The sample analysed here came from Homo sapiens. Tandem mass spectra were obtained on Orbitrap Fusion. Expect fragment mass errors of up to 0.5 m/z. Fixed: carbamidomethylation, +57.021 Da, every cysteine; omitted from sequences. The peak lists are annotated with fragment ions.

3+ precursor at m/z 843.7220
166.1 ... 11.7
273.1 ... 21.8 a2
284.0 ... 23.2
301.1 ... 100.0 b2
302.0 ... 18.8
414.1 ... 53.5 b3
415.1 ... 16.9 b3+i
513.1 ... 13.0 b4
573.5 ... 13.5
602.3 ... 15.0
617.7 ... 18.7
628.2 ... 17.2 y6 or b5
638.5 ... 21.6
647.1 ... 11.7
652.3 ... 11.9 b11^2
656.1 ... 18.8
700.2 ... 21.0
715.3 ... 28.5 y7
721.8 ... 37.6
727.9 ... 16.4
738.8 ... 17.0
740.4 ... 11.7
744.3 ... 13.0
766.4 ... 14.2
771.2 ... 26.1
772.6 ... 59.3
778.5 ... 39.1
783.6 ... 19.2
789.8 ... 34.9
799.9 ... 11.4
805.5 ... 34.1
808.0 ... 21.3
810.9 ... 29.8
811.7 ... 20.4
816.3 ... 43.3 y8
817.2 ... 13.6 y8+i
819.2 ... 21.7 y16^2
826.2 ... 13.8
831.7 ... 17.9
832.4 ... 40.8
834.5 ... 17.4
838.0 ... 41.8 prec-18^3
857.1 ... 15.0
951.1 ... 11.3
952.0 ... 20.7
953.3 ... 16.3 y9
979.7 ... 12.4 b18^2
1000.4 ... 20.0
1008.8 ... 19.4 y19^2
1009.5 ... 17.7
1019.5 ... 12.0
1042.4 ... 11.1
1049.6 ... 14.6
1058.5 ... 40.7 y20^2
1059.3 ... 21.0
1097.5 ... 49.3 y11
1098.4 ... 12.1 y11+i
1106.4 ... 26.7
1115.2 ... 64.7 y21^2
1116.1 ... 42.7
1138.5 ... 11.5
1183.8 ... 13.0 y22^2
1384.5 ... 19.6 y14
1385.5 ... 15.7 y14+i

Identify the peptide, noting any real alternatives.
YHLVDK(+8)EHDSAEGSHTSGQSNGR(+10), probability 0.99